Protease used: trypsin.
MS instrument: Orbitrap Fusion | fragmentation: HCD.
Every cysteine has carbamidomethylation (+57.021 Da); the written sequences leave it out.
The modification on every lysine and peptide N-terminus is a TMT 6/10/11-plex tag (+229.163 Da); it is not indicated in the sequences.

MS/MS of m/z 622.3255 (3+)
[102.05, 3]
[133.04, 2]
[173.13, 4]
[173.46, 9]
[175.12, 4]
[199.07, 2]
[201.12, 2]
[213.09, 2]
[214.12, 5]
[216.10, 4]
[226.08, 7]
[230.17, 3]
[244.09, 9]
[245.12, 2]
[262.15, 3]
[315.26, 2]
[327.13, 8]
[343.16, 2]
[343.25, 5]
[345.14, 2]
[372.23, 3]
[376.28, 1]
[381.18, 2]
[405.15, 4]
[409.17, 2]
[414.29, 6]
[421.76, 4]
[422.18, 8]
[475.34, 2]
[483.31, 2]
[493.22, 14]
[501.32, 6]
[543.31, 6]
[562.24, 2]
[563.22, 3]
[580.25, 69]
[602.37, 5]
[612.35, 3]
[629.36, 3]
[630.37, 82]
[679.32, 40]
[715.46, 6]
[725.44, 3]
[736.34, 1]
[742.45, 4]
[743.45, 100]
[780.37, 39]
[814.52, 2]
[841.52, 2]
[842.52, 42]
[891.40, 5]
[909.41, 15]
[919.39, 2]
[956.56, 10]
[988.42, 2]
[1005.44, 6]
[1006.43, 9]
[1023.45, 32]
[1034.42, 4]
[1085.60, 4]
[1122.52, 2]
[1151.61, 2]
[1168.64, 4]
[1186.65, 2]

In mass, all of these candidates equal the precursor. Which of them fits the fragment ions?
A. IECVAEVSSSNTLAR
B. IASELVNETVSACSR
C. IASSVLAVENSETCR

B

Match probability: 0.99
Fragment matches:
102.05: imm E
133.04: imm C(cam)
173.13: internal TV-CO
175.12: y1
201.12: internal TV
214.12: internal VN
216.10: internal NE-CO
226.08: internal NE-H2O
230.17: cleaved tag
244.09: internal NE
245.12: y2-NH3
262.15: y2
315.26: a1
327.13: internal NET-H2O
343.16: internal VNE
343.25: b1
345.14: internal NET
405.15: y3-NH3
414.29: b2
422.18: y3
483.31: b3-H2O
493.22: y4
501.32: b3
562.24: y5-H2O
563.22: y5-NH3
580.25: y5
602.37: a4
612.35: b4-H2O
630.37: b4
679.32: y6
715.46: a5
725.44: b5-H2O
743.45: b5
780.37: y7
814.52: a6
842.52: b6
891.40: y8-H2O
909.41: y8
956.56: b7
1005.44: y9-H2O
1006.43: y9-NH3
1023.45: y9
1085.60: b8
1122.52: y10
1168.64: b9-H2O
1186.65: b9